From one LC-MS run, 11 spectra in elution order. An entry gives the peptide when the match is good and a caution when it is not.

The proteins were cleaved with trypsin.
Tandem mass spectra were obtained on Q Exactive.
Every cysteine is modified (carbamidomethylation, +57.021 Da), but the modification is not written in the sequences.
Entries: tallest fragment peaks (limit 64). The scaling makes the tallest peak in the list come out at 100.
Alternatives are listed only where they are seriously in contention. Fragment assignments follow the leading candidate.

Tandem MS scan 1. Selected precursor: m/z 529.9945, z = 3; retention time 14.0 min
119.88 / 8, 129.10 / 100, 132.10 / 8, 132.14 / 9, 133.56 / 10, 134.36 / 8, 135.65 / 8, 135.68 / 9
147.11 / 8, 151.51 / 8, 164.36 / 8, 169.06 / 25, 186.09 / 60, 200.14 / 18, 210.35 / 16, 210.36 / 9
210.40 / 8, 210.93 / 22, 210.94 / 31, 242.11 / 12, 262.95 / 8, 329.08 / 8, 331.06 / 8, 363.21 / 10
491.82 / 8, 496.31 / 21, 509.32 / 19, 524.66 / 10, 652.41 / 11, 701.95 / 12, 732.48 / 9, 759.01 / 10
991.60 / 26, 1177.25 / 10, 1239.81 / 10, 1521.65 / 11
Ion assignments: y1-H2O+ (129.10) | y1+ (147.11) | b2-NH3+ (169.06) | b2+ (186.09) | internal PGS (242.11) | internal KPH (363.21) | y9++ (496.31) | y4+ (509.32) | y12++ (652.41) | y13++ (701.95) | y9+ (991.60)
Peptide: GQVLAKPGSIKPHKK
Confidence: 90%
Could also be: none close
Intensity explained: 53%

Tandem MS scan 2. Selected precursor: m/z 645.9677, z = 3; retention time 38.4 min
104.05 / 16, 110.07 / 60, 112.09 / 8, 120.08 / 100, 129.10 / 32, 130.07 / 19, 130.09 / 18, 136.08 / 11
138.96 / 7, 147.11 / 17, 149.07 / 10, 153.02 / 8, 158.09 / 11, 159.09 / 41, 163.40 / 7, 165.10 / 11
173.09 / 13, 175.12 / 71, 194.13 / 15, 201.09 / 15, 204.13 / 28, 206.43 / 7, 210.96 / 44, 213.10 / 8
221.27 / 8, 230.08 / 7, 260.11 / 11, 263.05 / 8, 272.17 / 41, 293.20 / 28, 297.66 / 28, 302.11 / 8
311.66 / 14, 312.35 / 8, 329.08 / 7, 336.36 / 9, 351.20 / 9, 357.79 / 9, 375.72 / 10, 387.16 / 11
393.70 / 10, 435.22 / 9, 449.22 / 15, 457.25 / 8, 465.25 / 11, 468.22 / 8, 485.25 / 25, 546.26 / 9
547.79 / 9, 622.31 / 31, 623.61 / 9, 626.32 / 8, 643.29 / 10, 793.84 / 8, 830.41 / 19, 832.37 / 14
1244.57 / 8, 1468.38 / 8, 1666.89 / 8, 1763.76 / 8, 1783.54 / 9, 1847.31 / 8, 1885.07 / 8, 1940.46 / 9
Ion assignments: Imm-H (110.07) | Imm-R-NH3 (112.09) | Imm-F (120.08) | y1-H2O+ (129.10) | y1-NH3+ (130.09) | y1+ (147.11) | Imm-W (159.09) | y2+ (204.13) | b5++ (311.66) | y3+ (351.20) | b7++ (449.22) | a4+ (457.25) | y4+ (465.25) | b4-NH3+ (468.22) | b4+ (485.25) | b5+ (622.31) | b10++ (643.29)
Peptide: RAQEHFQSWDWNFGK
Confidence: 99%
Could also be: none close
Intensity explained: 41%

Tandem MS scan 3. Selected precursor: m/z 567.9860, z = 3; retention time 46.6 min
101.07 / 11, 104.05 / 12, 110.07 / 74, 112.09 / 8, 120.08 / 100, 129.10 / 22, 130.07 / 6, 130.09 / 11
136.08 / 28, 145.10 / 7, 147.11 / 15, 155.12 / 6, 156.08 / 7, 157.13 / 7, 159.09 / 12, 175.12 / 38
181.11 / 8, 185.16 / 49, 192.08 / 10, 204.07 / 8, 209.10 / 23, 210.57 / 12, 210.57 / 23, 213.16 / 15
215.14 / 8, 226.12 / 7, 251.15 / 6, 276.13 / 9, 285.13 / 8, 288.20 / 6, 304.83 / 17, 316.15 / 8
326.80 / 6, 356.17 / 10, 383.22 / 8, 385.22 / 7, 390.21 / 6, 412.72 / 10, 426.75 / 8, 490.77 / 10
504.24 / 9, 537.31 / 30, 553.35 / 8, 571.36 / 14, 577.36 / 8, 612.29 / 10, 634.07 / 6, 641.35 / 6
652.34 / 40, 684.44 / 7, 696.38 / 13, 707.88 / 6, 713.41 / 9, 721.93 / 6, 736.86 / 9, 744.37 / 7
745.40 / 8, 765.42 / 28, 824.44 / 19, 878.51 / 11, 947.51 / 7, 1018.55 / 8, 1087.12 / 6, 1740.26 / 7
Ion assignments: Imm-Q (101.07) | Imm-H (110.07) | Imm-R-NH3 (112.09) | Imm-F (120.08) | y1+ (175.12) | internal AH-CO (181.11) | a2+ (185.16) | internal AH (209.10) | b2+ (213.16) | internal FQ (276.13) | internal HF (285.13) | internal LDS (316.15) | internal AHF (356.17) | y6++ (383.22) | b7++ (412.72) | y4+ (537.31) | y10++ (641.35) | y5+ (652.34) | b6+ (696.38) | y12++ (745.40) | y6+ (765.42) | b7+ (824.44) | y7+ (878.51)
Peptide: LVAHFQQLLDSFKR
Confidence: 99%
Could also be: none close
Intensity explained: 58%

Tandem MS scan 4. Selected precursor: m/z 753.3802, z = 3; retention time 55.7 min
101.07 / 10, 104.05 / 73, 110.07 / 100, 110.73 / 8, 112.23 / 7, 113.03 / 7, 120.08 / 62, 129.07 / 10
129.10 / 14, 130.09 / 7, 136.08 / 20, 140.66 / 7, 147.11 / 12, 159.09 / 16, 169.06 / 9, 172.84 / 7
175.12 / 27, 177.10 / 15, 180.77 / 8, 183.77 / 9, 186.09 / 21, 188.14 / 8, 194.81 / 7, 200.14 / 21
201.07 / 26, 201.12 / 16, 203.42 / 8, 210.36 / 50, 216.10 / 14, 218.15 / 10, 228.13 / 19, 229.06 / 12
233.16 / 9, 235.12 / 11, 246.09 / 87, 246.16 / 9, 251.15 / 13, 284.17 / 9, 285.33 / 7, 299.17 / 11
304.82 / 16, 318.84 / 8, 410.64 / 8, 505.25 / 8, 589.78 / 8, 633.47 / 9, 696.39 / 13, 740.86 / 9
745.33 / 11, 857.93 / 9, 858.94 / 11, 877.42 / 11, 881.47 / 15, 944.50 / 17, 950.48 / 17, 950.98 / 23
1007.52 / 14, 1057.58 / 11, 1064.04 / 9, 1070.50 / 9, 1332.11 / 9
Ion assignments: Imm-Q (101.07) | Imm-M (104.05) | Imm-H (110.07) | Imm-F (120.08) | y1-H2O+ (129.10) | y1-NH3+ (130.09) | Imm-Y (136.08) | y1+ (147.11) | internal GQ (186.09) | y2-H2O+ (200.14) | y2-NH3+ (201.12) | y2+ (218.15) | internal NI (228.13) | b2-NH3+ (229.06) | b2+ (246.09) | internal HL (251.15) | internal IGQ (299.17) | y15++ (857.93) | y9+ (944.50) | y17++ (950.48) | y17++ isotope (950.98) | y10+ (1057.58) | y19++ (1064.04)
Peptide: MNIGQIFEMHLGYAAHNLAK
Confidence: 90%
Could also be: none close
Intensity explained: 57%

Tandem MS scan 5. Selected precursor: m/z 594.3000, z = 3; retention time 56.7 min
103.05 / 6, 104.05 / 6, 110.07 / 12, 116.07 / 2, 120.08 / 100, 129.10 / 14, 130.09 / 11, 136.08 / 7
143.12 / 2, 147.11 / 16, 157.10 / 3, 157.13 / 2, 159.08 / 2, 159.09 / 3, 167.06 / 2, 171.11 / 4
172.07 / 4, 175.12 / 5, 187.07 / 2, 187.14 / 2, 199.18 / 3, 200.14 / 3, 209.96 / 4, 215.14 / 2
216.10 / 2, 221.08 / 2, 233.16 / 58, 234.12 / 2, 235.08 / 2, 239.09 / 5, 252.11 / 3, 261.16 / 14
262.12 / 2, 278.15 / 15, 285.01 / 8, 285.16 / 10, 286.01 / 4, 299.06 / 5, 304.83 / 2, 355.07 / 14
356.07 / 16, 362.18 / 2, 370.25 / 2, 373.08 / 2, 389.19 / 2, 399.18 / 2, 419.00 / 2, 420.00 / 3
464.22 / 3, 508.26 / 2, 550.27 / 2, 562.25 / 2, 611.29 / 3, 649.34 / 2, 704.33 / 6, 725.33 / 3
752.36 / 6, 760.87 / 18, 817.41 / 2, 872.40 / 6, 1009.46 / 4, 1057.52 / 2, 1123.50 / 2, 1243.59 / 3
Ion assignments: Imm-M (104.05) | Imm-H (110.07) | Imm-F (120.08) | y1-H2O+ (129.10) | y1-NH3+ (130.09) | internal LG-CO (143.12) | y1+ (147.11) | internal GE-CO (159.08) | internal LG (171.11) | internal GN (172.07) | internal GE (187.07) | a2+ (233.16) | internal FN-CO (234.12) | internal NH (252.11) | b2+ (261.16) | internal FN (262.12) | y2+ (278.15) | internal LGN (285.16) | y3-H2O+ (389.19) | internal NHF (399.18) | y4+ (464.22) | y9++ (562.25) | y5+ (611.29) | y12++ (704.33) | y6+ (725.33) | y13++ (760.87) | y14++ (817.41) | y7+ (872.40) | y8+ (1009.46) | y9+ (1123.50)
Peptide: FILGNLNHFNFGEMK
Confidence: 99%
Could also be: none close
Intensity explained: 71%

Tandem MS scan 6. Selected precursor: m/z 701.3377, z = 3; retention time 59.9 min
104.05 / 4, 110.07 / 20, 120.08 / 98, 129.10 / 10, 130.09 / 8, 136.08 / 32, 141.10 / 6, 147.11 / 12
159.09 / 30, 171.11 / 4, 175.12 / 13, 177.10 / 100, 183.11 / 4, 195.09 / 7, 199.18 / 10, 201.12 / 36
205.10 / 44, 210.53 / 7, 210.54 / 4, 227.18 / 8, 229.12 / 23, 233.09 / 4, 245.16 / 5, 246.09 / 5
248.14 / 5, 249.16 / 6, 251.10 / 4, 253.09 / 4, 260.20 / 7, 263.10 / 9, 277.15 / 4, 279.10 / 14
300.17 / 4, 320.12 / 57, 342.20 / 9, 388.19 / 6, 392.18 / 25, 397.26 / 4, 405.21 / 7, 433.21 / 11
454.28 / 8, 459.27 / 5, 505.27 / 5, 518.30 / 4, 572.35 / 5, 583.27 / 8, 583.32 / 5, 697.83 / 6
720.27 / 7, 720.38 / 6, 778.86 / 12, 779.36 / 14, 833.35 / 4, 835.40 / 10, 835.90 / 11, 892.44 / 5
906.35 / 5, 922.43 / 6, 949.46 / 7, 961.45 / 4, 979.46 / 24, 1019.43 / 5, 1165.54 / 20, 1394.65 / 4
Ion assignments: Imm-H (110.07) | Imm-F (120.08) | y1-H2O+ (129.10) | y1-NH3+ (130.09) | Imm-Y (136.08) | y1+ (147.11) | Imm-W (159.09) | a2+ (177.10) | internal GH (195.09) | internal LL-CO (199.18) | internal DL-CO (201.12) | b2+ (205.10) | internal LL (227.18) | internal DL (229.12) | internal LY-CO (249.16) | internal YD-CO (251.10) | internal DH (253.09) | y2+ (260.20) | internal FD (263.10) | internal LY (277.15) | internal YD (279.10) | internal IW (300.17) | b3+ (320.12) | internal DLL (342.20) | internal LYD (392.18) | y3+ (397.26) | a4+ (405.21) | b4+ (433.21) | y4+ (454.28) | internal DLLY (505.27) | y10++ (583.27) | y5+ (583.32) | y6+ (720.38) | y13++ (778.86) | y13++ isotope (779.36) | y7+ (835.40) | y8+ (922.43) | y16++ (949.46) | y9-H2O+ (961.45) | y9+ (979.46) | y10+ (1165.54)
Peptide: GFDLLYDIWGSDHEGHIK
Confidence: 99%
Could also be: none close
Intensity explained: 85%

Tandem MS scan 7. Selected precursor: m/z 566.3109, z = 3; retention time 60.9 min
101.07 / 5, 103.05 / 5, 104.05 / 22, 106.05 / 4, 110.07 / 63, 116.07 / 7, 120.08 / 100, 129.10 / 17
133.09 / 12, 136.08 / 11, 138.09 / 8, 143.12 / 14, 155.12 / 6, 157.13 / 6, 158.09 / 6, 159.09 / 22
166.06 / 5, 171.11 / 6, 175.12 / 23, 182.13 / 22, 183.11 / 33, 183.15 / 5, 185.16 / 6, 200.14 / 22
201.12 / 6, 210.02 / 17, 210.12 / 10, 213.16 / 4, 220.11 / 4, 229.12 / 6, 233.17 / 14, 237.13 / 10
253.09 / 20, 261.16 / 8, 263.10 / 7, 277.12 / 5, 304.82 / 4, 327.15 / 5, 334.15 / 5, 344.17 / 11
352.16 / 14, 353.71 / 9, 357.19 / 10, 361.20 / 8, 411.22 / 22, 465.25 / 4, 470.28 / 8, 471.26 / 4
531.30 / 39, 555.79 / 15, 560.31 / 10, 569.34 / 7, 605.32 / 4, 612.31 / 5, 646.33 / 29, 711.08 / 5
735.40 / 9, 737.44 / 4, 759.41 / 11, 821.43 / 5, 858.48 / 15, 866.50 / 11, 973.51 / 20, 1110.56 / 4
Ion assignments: a1+ (101.07) | Imm-H (110.07) | Imm-F (120.08) | internal GI-CO (143.12) | y1-NH3+ (158.09) | Imm-W (159.09) | internal GI (171.11) | y1+ (175.12) | internal IV-CO (185.16) | a2+ (200.14) | internal ID-CO (201.12) | b2-H2O+ (210.12) | internal IV (213.16) | internal ID (229.12) | internal FI-CO (233.17) | internal VH (237.13) | internal HD (253.09) | internal FI (261.16) | y2-NH3+ (344.17) | internal VHD (352.16) | b6-H2O++ (353.71) | b3-H2O+ (357.19) | y2+ (361.20) | b7-H2O++ (411.22) | internal IVHD (465.25) | b4-H2O+ (470.28) | b4-NH3+ (471.26) | y4+ (531.30) | y9++ (555.79) | prec-H2O+++ (560.31) | b5-H2O+ (569.34) | y10++ (605.32) | y5+ (646.33) | y12++ (735.40) | y6+ (759.41) | b7-H2O+ (821.43) | y7+ (858.48) | y8+ (973.51) | y9+ (1110.56)
Peptide: QVFIVHDVIDGIWR
Confidence: 99%
Could also be: none close
Intensity explained: 72%

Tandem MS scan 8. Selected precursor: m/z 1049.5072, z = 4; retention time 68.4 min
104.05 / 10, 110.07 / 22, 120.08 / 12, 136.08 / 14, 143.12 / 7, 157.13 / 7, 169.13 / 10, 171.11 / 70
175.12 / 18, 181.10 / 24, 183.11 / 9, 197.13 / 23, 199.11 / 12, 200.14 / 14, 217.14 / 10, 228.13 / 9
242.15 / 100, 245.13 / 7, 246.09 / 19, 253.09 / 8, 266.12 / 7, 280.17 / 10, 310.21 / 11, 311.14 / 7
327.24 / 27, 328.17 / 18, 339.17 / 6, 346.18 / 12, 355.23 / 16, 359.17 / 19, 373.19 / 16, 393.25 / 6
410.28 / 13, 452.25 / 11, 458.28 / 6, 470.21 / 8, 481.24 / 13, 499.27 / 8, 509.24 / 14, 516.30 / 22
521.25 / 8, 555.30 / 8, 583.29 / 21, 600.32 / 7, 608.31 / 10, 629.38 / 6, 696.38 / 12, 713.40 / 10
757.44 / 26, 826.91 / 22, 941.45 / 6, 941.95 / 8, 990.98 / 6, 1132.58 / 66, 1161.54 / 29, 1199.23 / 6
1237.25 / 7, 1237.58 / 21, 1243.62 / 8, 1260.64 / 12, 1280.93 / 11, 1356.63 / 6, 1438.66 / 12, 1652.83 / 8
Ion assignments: Imm-M (104.05) | Imm-H (110.07) | Imm-F (120.08) | Imm-Y (136.08) | a2+ (143.12) | b2+ (171.11) | y1+ (175.12) | internal PT-H2O (181.10) | internal PT (199.11) | internal NL-CO (200.14) | internal LM-CO (217.14) | internal NL (228.13) | b3+ (242.15) | internal LM (245.13) | internal MN (246.09) | internal HD (253.09) | internal HQ (266.12) | internal FY (311.14) | a4+ (327.24) | internal PTF-H2O (328.17) | internal PTF (346.18) | b4+ (355.23) | internal LMN (359.17) | internal GALM (373.19) | y4-NH3+ (499.27) | internal PTFY (509.24) | y4+ (516.30) | b6-NH3+ (583.29) | b6+ (600.32) | internal PTFYV (608.31) | y5+ (629.38) | b7-NH3+ (696.38) | b7+ (713.40) | y6+ (757.44) | y14++ (826.91) | y17++ (941.45) | y17++ isotope (941.95) | y18++ (990.98) | y9+ (1132.58) | y30+++ (1161.54) | y31+++ (1199.23) | y32+++ (1237.25) | y22++ (1237.58) | y10-NH3+ (1243.62) | y10+ (1260.64) | y33+++ (1280.93) | y24++ (1356.63) | y14+ (1652.83)
Peptide: LGALMNLPTFYVYTHDSYQVGGDGPTHQPYDQLPMLR
Confidence: 90%
Could also be: none close
Intensity explained: 84%

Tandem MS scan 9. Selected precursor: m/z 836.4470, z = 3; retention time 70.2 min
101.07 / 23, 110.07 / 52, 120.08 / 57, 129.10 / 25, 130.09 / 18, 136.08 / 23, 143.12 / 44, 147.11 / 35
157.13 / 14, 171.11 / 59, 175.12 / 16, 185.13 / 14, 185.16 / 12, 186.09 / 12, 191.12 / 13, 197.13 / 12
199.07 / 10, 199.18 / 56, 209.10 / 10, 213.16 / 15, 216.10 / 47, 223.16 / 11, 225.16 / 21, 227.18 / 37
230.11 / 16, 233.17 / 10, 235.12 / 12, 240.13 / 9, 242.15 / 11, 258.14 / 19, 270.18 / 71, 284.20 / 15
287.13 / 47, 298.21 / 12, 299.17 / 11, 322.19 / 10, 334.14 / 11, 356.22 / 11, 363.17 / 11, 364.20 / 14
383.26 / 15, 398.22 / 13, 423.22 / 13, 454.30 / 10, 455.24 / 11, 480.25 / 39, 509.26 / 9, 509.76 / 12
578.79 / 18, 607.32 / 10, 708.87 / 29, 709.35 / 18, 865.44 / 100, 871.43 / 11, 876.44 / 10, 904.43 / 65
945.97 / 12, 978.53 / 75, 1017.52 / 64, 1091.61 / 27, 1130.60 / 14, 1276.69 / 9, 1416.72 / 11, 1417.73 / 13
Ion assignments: Imm-Q (101.07) | Imm-H (110.07) | Imm-F (120.08) | y1-H2O+ (129.10) | y1-NH3+ (130.09) | Imm-Y (136.08) | internal IG-CO (143.12) | y1+ (147.11) | internal AL-CO (157.13) | internal IG (171.11) | internal AL (185.13) | internal NA (186.09) | internal LI-CO (199.18) | internal TN (216.10) | internal LI (227.18) | internal TQ (230.11) | a2+ (233.17) | y2-H2O+ (258.14) | internal IGV (270.18) | internal IIG (284.20) | internal TNA (287.13) | internal ALI (298.21) | internal NAL (299.17) | internal GFE (334.14) | internal IIGV (383.26) | b3+ (398.22) | y3+ (423.22) | b4+ (455.24) | y4+ (480.25) | b9++ (509.26) | b11-H2O++ (607.32) | b13++ (708.87) | y6+ (709.35) | y8+ (865.44) | a8+ (876.44) | b8+ (904.43) | y9+ (978.53) | b9+ (1017.52) | y10+ (1091.61) | b10+ (1130.60) | y12+ (1276.69) | b13+ (1416.72) | b13+ isotope (1417.73)
Peptide: IFHGTYNALITNAIIGVTQGFEK
Confidence: 99%
Could also be: none close
Intensity explained: 83%

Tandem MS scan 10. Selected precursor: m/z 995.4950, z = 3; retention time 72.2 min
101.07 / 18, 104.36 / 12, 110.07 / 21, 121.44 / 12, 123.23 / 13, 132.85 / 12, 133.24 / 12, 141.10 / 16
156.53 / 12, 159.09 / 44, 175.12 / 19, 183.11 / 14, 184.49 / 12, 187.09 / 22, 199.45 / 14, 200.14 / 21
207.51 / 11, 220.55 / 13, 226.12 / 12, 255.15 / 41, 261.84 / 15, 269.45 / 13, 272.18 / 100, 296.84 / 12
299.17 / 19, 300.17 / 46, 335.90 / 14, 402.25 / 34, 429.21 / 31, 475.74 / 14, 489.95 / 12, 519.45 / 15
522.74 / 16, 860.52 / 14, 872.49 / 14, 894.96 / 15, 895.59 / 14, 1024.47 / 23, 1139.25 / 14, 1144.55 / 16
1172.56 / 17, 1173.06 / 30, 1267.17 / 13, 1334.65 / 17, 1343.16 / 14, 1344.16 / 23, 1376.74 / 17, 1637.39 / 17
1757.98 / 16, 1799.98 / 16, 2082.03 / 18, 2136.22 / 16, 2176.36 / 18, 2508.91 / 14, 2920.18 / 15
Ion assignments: Imm-Q (101.07) | Imm-H (110.07) | Imm-W (159.09) | y1+ (175.12) | a2+ (272.18) | internal LGAG (299.17) | b2+ (300.17) | y3+ (402.25) | b3+ (429.21) | y9+ (1024.47) | y22++ (1172.56) | y22++ isotope (1173.06) | y25-NH3++ (1334.65) | y25++ (1343.16)
Peptide: WIEVLGAGILHPQVMANMGFSDTDNIR
Confidence: 60%
Could also be: something else (40%)

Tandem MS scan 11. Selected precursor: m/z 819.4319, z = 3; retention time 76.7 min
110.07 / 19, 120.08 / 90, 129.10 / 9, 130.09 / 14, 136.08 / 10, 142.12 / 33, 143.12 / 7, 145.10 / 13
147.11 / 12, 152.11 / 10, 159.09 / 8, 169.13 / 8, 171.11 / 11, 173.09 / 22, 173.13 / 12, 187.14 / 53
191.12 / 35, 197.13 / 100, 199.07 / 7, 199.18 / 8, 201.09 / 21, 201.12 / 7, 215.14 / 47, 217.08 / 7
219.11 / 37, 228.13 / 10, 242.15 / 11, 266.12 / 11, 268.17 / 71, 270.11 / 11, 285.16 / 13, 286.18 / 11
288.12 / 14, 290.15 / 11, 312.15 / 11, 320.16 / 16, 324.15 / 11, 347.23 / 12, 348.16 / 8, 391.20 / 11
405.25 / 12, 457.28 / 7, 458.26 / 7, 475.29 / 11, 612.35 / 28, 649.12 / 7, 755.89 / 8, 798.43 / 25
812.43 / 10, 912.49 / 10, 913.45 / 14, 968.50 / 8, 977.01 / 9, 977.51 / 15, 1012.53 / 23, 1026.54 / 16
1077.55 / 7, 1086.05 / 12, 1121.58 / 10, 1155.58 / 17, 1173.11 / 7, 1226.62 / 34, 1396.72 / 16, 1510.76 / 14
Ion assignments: Imm-H (110.07) | Imm-F (120.08) | y1-H2O+ (129.10) | y1-NH3+ (130.09) | internal GL-CO (143.12) | internal TA-CO (145.10) | y1+ (147.11) | Imm-W (159.09) | internal GL (171.11) | internal TA (173.09) | internal SL-CO (173.13) | a2+ (187.14) | internal AF-CO (191.12) | b2-H2O+ (197.13) | internal ES-H2O (199.07) | internal AE (201.09) | internal SL (201.12) | b2+ (215.14) | internal ES (217.08) | internal AF (219.11) | internal LN (228.13) | internal GLA (242.15) | internal HQ (266.12) | b3-H2O+ (268.17) | internal AES-H2O (270.11) | internal LNG (285.16) | b3+ (286.18) | internal AES (288.12) | internal AFA (290.15) | internal TAF (320.16) | internal WH (324.15) | y3+ (347.23) | internal FAE (348.16) | internal TAFA (391.20) | y4-H2O+ (457.28) | y4-NH3+ (458.26) | y4+ (475.29) | y5+ (612.35) | y13++ (755.89) | y6+ (798.43) | y14++ (812.43) | y16++ (912.49) | y7+ (913.45) | y17-NH3++ (968.50) | y17++ (977.01) | y17++ isotope (977.51) | y18++ (1012.53) | y8+ (1026.54) | y19-NH3++ (1077.55) | y19++ (1086.05) | y20++ (1121.58) | y9+ (1155.58) | y10+ (1226.62) | y12+ (1396.72) | y13+ (1510.76)
Peptide: ITAFAESLLNGLAELDWHQSIK
Confidence: 99%
Could also be: none close
Intensity explained: 91%